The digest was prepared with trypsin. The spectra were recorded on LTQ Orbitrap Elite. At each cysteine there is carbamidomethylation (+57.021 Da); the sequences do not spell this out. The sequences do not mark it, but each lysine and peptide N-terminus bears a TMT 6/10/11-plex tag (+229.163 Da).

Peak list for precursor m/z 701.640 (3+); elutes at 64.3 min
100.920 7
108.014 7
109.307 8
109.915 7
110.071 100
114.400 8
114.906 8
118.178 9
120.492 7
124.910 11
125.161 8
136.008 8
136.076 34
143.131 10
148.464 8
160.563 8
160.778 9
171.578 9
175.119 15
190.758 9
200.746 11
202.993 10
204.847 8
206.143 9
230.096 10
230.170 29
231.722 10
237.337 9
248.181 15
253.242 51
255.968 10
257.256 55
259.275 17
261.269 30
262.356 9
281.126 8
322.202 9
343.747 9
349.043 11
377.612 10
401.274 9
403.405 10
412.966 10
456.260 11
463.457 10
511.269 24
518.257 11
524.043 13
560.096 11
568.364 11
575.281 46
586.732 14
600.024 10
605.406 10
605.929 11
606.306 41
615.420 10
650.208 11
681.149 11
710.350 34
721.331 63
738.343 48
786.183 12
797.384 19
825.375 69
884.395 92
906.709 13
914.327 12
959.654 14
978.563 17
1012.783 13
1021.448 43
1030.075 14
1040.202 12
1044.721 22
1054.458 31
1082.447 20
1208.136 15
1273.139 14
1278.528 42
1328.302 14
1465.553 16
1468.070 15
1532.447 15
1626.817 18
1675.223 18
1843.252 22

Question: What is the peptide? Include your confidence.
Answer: QCGYSPCHYDTVCAR
Certainty: 0.99
Other possibilities: n/a

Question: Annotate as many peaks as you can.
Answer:
175.119: y1
606.306: y5
721.331: y6
884.395: y7
1021.448: y8
1278.528: y10
518.257: b2
575.281: b3
738.343: b4
825.375: b5
1082.447: b7
710.350: a4
797.384: a5
1054.458: a7
110.071: immonium H
136.076: immonium Y
230.170: cleaved tag

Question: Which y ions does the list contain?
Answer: y1, y5, y6, y7, y8 and y10.

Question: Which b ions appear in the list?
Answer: b2, b3, b4, b5 and b7.

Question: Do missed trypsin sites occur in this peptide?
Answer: The peptide contains none.